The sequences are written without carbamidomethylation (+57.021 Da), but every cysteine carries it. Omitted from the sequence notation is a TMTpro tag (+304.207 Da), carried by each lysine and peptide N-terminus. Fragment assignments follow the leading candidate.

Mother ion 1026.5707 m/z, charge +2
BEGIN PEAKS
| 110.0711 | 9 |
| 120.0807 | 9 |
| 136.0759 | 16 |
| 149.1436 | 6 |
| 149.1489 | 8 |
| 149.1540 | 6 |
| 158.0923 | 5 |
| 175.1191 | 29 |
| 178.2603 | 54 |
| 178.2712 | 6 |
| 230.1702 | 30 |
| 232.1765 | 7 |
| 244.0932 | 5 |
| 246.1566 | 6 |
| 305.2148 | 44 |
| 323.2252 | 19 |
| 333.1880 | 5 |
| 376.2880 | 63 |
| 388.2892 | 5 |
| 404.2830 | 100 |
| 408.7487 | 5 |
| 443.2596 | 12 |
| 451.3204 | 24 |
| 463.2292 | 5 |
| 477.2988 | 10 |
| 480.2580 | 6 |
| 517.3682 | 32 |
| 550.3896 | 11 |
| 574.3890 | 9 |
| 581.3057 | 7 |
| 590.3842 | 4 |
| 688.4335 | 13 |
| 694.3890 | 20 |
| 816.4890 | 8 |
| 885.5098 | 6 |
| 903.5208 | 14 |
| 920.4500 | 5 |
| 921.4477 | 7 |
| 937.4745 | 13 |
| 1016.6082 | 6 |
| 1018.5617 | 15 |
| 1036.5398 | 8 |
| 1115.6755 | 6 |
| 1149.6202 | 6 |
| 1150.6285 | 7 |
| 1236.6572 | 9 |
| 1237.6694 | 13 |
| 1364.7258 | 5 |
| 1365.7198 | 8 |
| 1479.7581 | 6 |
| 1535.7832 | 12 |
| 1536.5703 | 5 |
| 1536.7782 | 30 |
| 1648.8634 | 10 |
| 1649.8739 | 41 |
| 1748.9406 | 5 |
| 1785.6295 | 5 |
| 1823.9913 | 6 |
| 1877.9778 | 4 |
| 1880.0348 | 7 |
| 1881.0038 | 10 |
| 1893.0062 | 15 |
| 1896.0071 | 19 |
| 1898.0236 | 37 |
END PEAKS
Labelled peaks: b1 404.2830 | a1 376.2880 | tag ion 305.2148 | b2 517.3682 | y1 175.1191 | y6 694.3890 | b6 903.5208 | y11 M+1 1237.6694 | y8 937.4745 | b4 688.4335 | y14 1535.7832 | y15 1648.8634 | immonium F 120.0807 | b3 574.3890 | y11 1236.6572 | y9 1036.5398 | y12 M+1 1365.7198 | b5 816.4890 | y10 M+1 1150.6285 | y5 581.3057 | y4 480.2580 | b7 1016.6082 | b8 1115.6755 | b6-H2O 885.5098 | y2 246.1566 | y10 1149.6202 | NE internal 244.0932 | y8-NH3 920.4500 | y1-NH3 158.0923 | y12 1364.7258 | y4-NH3 463.2292 | y3 333.1880
Top hit: VIGNQSLVNELTFSAR
Probability correct: 0.90
Modifications: only the fixed ones
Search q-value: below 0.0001
From protein: Delta(3,5)-Delta(2,4)-dienoyl-CoA isomerase, mitochondrial (Ech1, O35459)
Protein positions: 214-229
Protein's organism: Mus musculus

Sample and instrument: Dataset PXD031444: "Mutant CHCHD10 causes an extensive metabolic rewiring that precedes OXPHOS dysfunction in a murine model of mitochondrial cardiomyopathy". The biological source of the sample is Mus musculus. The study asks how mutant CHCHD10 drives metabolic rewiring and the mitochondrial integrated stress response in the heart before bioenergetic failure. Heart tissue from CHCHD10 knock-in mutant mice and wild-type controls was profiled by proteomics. Experimental condition: material: heart. Digestion was done with trypsin. The instrument in this experiment was Orbitrap Fusion Lumos; ions were fragmented by HCD.